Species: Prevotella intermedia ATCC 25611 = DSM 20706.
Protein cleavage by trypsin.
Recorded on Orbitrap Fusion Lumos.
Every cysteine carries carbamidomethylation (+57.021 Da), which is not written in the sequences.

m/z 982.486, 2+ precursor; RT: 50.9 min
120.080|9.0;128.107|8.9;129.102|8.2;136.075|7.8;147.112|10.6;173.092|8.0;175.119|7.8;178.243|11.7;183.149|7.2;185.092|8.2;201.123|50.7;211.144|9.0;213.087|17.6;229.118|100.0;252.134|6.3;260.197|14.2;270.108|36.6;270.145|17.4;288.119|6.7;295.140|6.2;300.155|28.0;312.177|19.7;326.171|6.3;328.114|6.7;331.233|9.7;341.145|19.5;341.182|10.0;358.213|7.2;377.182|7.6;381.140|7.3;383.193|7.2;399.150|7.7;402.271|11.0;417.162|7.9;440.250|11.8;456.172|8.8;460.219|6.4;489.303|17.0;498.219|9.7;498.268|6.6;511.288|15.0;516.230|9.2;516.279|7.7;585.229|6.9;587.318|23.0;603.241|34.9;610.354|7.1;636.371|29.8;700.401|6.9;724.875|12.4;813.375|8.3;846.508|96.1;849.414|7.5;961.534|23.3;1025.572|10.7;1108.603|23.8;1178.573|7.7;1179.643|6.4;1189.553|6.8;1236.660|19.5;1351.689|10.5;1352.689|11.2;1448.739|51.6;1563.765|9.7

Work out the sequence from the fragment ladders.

Neutral mass 1962.957 Da (precursor m/z 982.486, 2+).

y ladder as read from the C-terminus, with water plus a proton (19.018) as the base:
y1 147.112: +128.094 = K
y2 260.197: +113.085 = L/I
y3 331.233: +71.036 = A
y4 402.271: +71.038 = A
y5 489.303: +87.032 = S
y6 636.371: +147.068 = F
y8 846.508: +210.137 = tentatively L/I + P, order unknown
y9 961.534: +115.026 = D
y10 1108.603: +147.069 = F
y11 1179.643: +71.040 = A
y12 1236.660: +57.017 = G
y13 1351.689: +115.029 = D
y14 1448.739: +97.050 = P
y15 1563.765: +115.026 = D
End of the y ladder to MH+: 400.20 = a gap that this step does not resolve

b-ion ladder, read starting at the N-terminus, from a single proton (1.007):
b2 229.118: +228.111 = tentatively D + L/I, or E + V, or M + P, order unknown
b3 300.155: +71.037 = A
b5 516.230: +216.075 = tentatively D + T, or E + S, order unknown

From b 300.155, y 1563.765 and the neutral mass: 101.05 = T

That gives <gap 228.111>ATDPDGAFD<gap 210.137>FSAALK; these steps do not settle the rest. Read L as L or I.

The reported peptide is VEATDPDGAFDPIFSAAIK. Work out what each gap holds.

228.111: VE, 228.111 by calculation
210.137: PI, 210.137 by calculation
Its calculated mass is 1962.957 Da, and the precursor gives 1962.957.

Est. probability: 99%
Fragment matches:
- 120.080: imm(F)
- 129.102: y1-H2O+
- 147.112: y1+
- 173.092: int(AT)
- 183.149: int(PI-CO)
- 185.092: int(DP-CO)
- 201.123: a2+
- 211.144: int(PI)
- 213.087: int(DP)
- 229.118: b2+
- 260.197: y2+
- 270.108: int(PDG)
- 288.119: int(ATD)
- 300.155: b3+
- 326.171: int(DPI)
- 328.114: int(DPD)
- 331.233: y3+
- 341.145: int(PDGA)
- 358.213: int(PIF)
- 377.182: int(FSAA)
- 383.193: b4-H2O+
- 402.271: y4+
- 417.162: int(EATD)
- 489.303: y5+
- 498.219: b5-H2O+
- 516.230: b5+
- 516.279: int(PIFSA)
- 587.318: int(PIFSAA)
- 603.241: int(PDGAFD)
- 636.371: y6+
- 724.875: y14++
- 846.508: y8+
- 961.534: y9+
- 1108.603: y10+
- 1179.643: y11+
- 1236.660: y12+
- 1351.689: y13+
- 1352.689: y13+ isotope
- 1448.739: y14+
- 1563.765: y15+